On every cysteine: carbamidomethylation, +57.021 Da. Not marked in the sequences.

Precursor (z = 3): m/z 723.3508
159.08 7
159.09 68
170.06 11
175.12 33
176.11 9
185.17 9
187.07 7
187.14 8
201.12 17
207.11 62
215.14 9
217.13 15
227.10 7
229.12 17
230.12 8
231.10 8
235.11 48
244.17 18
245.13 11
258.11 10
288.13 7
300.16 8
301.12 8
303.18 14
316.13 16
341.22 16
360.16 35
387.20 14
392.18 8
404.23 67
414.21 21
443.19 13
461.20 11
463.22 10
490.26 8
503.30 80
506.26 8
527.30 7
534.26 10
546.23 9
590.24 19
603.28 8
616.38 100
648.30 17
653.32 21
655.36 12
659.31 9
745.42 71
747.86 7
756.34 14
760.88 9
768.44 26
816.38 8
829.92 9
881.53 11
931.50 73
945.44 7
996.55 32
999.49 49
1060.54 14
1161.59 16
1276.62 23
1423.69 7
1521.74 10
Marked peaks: 159.08 = DA-CO internal, 159.09 = imm W, 175.12 = y1+, 187.07 = DA internal, 201.12 = VT internal, 207.11 = a2+, 217.13 = PF-CO internal, 229.12 = ID internal, 230.12 = TQ internal, 231.10 = TE internal, 235.11 = b2+, 245.13 = PF internal, 288.13 = EW-CO internal, 300.16 = IDA internal, 301.12 = DAN internal, 303.18 = y2+, 316.13 = EW internal, 360.16 = PFD internal, 387.20 = y3-NH3+, 392.18 = YID internal, 404.23 = y3+, 461.20 = PFDT internal, 463.22 = b4+, 503.30 = y4+, 506.26 = a5+, 534.26 = b5+, 590.24 = PFDTE internal, 616.38 = y5+, 648.30 = b6+, 745.42 = y6+, 760.88 = y12++, 931.50 = y7+, 1060.54 = y8+, 1161.59 = y9+, 1276.62 = y10+, 1423.69 = y11+
Candidate: AYIDANPFDTEWELVTQR
Assignment confidence: almost certain
Mods: none; Intensity explained: 71%; Bonds covered: 15 of 17; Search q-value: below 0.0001; Order not fixed by the main ion series: A1-Y2, I3-D4

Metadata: Proteins were subjected to digestion with trypsin. For these spectra the fragmentation method was HCD.